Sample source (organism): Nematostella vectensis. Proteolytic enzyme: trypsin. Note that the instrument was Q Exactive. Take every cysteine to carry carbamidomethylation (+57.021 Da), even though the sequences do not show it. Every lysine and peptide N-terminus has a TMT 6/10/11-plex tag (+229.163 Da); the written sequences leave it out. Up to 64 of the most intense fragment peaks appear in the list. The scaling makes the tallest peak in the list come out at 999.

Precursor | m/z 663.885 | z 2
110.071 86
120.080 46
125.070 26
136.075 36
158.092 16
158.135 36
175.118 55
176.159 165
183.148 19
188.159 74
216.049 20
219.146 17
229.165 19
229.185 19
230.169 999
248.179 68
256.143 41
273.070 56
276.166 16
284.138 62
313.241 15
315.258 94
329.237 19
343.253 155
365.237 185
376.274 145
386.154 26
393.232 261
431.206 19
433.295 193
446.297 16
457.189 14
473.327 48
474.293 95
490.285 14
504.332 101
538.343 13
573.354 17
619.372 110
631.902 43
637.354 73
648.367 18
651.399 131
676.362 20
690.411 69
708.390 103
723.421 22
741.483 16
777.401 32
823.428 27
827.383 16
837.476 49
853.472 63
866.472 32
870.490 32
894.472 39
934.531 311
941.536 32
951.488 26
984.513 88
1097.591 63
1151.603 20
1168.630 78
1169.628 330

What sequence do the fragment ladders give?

The precursor's neutral mass is 1325.755 Da, given m/z 663.885 and charge 2+.

From the C-terminus, the y series, with water plus one proton (19.018) as its origin:
y1 376.274: +357.256 = K(+229.16)
y2 433.295: +57.021 = G
y3 619.372: +186.077 = W
y4 690.411: +71.039 = A
y5 853.472: +163.061 = Y
y6 984.513: +131.041 = M
Beyond the last y ion, up to the whole peptide (MH+): 342.25 = L/I with the terminal +229.16

b series read N-terminus first; origin at a proton (1.007):
b1 343.253: +342.246 = L/I with the terminal +229.16
b2 474.293: +131.040 = M
b3 637.354: +163.061 = Y
b4 708.390: +71.036 = A
b5 894.472: +186.082 = W
b6 951.488: +57.016 = G
From the final b ion to the full peptide (MH+, water subtracted): 357.26 = K(+229.16)

So the match is IMYAWGK, and its mass works out to 1325.757 Da. The steps do not tell L from I, so the letters chosen there are not shown by the ladders.

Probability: 99%
Annotation: immonium Y (136.075), whole tag (230.169), a1 (315.258), b1 (343.253), y1 (376.274), y2 (433.295), a2 (446.297), b2 (474.293), y3 (619.372), b3 (637.354), y4 (690.411), b4 (708.390), y5 (853.472), a5 (866.472), b5 (894.472), b6 (951.488), y6 (984.513)